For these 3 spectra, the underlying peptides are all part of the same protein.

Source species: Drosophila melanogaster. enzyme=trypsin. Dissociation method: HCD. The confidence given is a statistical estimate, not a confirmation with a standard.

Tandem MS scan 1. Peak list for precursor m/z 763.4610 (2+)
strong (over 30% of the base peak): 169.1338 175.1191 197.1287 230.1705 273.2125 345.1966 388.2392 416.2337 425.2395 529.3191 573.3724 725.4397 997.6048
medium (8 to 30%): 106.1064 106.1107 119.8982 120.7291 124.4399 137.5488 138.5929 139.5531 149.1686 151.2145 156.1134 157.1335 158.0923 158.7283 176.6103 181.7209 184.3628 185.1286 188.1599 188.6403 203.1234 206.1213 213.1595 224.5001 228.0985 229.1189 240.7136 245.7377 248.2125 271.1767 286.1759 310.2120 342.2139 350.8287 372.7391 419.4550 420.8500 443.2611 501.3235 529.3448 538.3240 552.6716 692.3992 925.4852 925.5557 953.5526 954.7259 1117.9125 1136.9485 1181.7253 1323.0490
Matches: {"[TMT6plex]-DALPVLDITALR": "almost certain"}
Labelled peaks:
175.1191,y1
573.3724,y5
997.6048,y9
1181.7253,y11
345.1966,b1
416.2337,b2
529.3191,b3
725.4397,b5
953.5526,b7
158.0923,y1-17
271.1767,y2-17
342.2139,y3-17
443.2611,y4-17
388.2392,a2
501.3235,a3
925.5557,a7
157.1335,internal-AL-28
169.1338,internal-PV-28
185.1286,internal-AL
197.1287,internal-PV
213.1595,internal-VL
229.1189,internal-LD
286.1759,internal-ITA
310.2120,internal-LPV
425.2395,internal-PVLD
538.3240,internal-PVLDI
230.1705,whole tag

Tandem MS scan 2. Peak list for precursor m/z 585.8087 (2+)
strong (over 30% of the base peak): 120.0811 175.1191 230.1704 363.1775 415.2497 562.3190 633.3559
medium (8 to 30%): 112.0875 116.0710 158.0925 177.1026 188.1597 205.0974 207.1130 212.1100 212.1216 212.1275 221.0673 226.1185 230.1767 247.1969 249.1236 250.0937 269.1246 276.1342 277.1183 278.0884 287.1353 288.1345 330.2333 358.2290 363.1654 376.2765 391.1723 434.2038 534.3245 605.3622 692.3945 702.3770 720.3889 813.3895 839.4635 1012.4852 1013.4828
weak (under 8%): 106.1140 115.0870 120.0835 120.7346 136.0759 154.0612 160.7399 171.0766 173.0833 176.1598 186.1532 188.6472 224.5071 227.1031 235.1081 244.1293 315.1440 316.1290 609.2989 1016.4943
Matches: {"[TMT6plex]-QGFASFER": "almost certain"}
Labelled peaks:
175.1191,y1
609.2989,y5
813.3895,y7
358.2290,b1
415.2497,b2
562.3190,b3
633.3559,b4
720.3889,b5
158.0925,y1-17
287.1353,y2-17
434.2038,y3-17
702.3770,b5-18
330.2333,a1
534.3245,a3
605.3622,a4
692.3945,a5
177.1026,internal-GF-28
205.0974,internal-GF
207.1130,internal-SF-28
235.1081,internal-SF
249.1236,internal-FE-28
276.1342,internal-GFA
277.1183,internal-FE
363.1654,internal-GFAS
112.0875,imm(R-17)
120.0811,imm(F)
230.1704,whole tag

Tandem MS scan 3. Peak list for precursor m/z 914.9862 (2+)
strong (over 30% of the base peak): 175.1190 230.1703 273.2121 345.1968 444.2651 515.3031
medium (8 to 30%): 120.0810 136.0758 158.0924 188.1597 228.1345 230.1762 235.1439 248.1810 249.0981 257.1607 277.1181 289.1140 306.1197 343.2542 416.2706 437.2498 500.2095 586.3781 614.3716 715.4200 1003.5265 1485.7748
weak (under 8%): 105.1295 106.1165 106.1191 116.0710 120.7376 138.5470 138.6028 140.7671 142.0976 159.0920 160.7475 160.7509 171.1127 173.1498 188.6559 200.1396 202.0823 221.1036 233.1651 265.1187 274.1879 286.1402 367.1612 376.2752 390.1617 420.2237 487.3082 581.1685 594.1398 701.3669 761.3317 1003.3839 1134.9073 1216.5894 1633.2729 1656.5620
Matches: {"[TMT6plex]-DVAVTSSNIFEYVR": "almost certain"}
Labelled peaks:
175.1190,y1
274.1879,y2
437.2498,y3
345.1968,b1
444.2651,b2
515.3031,b3
614.3716,b4
715.4200,b5
1003.5265,b8
158.0924,y1-17
257.1607,y2-17
420.2237,y3-17
416.2706,a2
487.3082,a3
586.3781,a4
171.1127,internal-VA
200.1396,internal-NI-28
202.0823,internal-SN
228.1345,internal-NI
277.1181,internal-FE
289.1140,internal-SSN
390.1617,internal-TSSN
120.0810,imm(F)
136.0758,imm(Y)
230.1703,whole tag

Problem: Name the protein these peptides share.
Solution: E3 ubiquitin-protein ligase hyd (hyd, P51592).